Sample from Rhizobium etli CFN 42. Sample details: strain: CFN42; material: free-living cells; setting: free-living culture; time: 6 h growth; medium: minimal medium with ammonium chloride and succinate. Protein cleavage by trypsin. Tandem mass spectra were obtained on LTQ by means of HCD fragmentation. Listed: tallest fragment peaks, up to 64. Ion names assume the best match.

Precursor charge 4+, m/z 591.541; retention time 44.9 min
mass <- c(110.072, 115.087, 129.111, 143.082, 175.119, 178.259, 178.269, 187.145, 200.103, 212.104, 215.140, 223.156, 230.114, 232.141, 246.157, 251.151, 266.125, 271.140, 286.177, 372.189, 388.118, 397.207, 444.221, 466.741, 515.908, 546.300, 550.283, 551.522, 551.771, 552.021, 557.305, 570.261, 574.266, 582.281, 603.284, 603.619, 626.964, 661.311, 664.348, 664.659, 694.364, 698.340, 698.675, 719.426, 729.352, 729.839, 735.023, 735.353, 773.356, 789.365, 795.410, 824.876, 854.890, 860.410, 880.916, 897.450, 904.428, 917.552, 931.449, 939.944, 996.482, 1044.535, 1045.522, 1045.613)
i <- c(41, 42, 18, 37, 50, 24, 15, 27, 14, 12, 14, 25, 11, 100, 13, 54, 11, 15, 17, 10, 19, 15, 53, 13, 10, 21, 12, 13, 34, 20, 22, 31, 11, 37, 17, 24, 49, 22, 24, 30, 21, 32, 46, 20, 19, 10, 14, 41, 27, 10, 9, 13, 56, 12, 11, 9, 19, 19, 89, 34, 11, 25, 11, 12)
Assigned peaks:
175.119  y1+ +R
232.141  y2+ +G
444.221  y4+ +PD
557.305  y5+ +L
694.364  y6+ +H
795.410  y7+ +T
466.741  y8++ +H
661.311  y11++ +HHD
729.839  y12++ +H
773.356  y13++ +S
515.908  y13+++
854.890  y14++ +Y
570.261  y14+++
904.428  y15++ +V
603.284  y15+++
939.944  y16++ +A
626.964  y16+++
996.482  y17++ +L
664.659  y17+++
698.340  y18+++ +T
143.082  b2+ +AA
271.140  b3+ +Q
372.189  b4+ +T
115.087  a2+
187.145  int. TL-CO
200.103  int. AQ
212.104  int. QT-H2O
215.140  int. TL
223.156  int. HL-CO
230.114  int. QT
251.151  int. HL
286.177  int. TLA
110.072  immonium H
603.619  y15+++ isotope
698.675  y18+++ isotope
Shortlist:
  AAQTLAVYSHHHDHTHLPDGR, 0.99
Modified residues: none
Elemental formula: C102H151N35O31
Calculated mass: 2362.1315 Da
Bond coverage: 16 of 20
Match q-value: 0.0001
From protein: Zinc import ATP-binding protein ZnuC (znuC, Q2K6Q4)
Location: 229-249
Protein's organism: Rhizobium etli